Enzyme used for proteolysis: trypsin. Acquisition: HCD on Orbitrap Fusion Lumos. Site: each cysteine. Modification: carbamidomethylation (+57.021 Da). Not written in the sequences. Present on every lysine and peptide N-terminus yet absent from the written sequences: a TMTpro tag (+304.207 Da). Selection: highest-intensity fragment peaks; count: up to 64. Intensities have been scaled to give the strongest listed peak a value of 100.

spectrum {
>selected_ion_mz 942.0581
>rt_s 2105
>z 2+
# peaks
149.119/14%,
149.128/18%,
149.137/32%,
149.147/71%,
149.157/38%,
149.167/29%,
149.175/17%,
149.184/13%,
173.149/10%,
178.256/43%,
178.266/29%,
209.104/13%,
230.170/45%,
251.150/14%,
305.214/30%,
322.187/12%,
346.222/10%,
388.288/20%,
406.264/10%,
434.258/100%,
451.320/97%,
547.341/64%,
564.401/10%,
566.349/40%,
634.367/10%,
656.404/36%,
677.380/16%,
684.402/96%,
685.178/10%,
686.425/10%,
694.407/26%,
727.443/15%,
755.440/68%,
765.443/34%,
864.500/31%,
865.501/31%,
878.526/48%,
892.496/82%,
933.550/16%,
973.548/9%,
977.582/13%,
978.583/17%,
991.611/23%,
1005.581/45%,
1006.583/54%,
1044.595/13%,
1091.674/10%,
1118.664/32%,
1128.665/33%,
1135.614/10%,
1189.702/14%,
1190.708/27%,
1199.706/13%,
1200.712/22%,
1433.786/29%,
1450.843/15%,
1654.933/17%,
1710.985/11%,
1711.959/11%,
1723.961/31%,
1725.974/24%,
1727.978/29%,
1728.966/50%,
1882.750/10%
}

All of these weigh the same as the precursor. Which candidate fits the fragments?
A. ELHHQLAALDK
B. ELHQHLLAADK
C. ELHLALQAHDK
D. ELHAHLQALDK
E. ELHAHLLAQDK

ELHAHLLAQDK, choice E. Matching the b and y ions to the spectrum gives 6 for A, 6 for B, 6 for C, 12 for D and 16 for E.

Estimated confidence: high, 99%
Ion assignments: 451.32 -> y1, 566.35 -> y2, 694.41 -> y3, 765.44 -> y4, 878.53 -> y5, 991.61 -> y6, 1128.67 -> y7, 1199.71 -> y8, 434.26 -> b1, 547.34 -> b2, 684.40 -> b3, 755.44 -> b4, 892.50 -> b5, 1005.58 -> b6, 1118.66 -> b7, 1189.70 -> b8, 677.38 -> y3-NH3, 406.26 -> a1, 656.40 -> a3, 727.44 -> a4, 864.50 -> a5, 977.58 -> a6, 209.10 -> int HA, 251.15 -> int LH, 322.19 -> int LHA, 305.21 -> intact tag, 865.50 -> a5 M+1, 1006.58 -> b6 M+1